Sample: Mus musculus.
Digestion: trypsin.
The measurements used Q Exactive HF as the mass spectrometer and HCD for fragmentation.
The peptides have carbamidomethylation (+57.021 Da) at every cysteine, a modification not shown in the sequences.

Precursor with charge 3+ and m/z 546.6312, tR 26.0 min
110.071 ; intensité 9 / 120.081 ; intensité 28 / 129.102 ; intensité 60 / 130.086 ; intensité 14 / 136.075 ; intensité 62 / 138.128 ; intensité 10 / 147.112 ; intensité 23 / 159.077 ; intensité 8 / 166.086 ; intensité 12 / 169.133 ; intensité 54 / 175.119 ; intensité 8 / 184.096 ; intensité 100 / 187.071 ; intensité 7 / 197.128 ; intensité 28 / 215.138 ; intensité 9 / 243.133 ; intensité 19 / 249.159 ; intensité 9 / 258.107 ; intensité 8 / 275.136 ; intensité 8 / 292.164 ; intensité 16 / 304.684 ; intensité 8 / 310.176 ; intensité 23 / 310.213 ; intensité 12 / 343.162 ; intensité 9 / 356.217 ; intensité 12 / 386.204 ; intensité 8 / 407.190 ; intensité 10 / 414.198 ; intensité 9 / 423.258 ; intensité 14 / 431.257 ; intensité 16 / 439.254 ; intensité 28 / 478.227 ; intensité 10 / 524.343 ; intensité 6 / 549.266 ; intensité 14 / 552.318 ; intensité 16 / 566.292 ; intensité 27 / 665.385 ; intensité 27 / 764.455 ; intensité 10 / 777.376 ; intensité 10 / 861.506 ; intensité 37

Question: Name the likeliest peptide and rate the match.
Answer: YKDAAK[Succinyl]PVIELYK [99%]

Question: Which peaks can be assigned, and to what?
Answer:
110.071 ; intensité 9 [?] / 120.081 ; intensité 28 [?] / 129.102 ; intensité 60 [y1-H2O] / 130.086 ; intensité 14 [y1-NH3] / 136.075 ; intensité 62 [immonium Y] / 138.128 ; intensité 10 [?] / 147.112 ; intensité 23 [y1] / 159.077 ; intensité 8 [?] / 166.086 ; intensité 12 [?] / 169.133 ; intensité 54 [?] / 175.119 ; intensité 8 [?] / 184.096 ; intensité 100 [?] / 187.071 ; intensité 7 [?] / 197.128 ; intensité 28 [?] / 215.138 ; intensité 9 [?] / 243.133 ; intensité 19 [?] / 249.159 ; intensité 9 [?] / 258.107 ; intensité 8 [DAA internal] / 275.136 ; intensité 8 [b5++] / 292.164 ; intensité 16 [b2] / 304.684 ; intensité 8 [?] / 310.176 ; intensité 23 [y2] / 310.213 ; intensité 12 [PVI internal] / 343.162 ; intensité 9 [?] / 356.217 ; intensité 12 [IEL internal] / 386.204 ; intensité 8 [KDAA internal] / 407.190 ; intensité 10 [b3] / 414.198 ; intensité 9 [?] / 423.258 ; intensité 14 [y3] / 431.257 ; intensité 16 [y7++] / 439.254 ; intensité 28 [PVIE internal] / 478.227 ; intensité 10 [b4] / 524.343 ; intensité 6 [?] / 549.266 ; intensité 14 [b5] / 552.318 ; intensité 16 [?] / 566.292 ; intensité 27 [?] / 665.385 ; intensité 27 [y5] / 764.455 ; intensité 10 [y6] / 777.376 ; intensité 10 [b6] / 861.506 ; intensité 37 [y7]

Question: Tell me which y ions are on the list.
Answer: y1, y2, y3, y5, y6 and y7.

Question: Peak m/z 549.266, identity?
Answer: At m/z 549.266 the ion is b5, which denotes the first 5 residues (YKDAA), charge 1+.

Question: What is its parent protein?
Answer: Adenylate kinase 4, mitochondrial (Ak4, Q9WUR9), residues 174 to 186.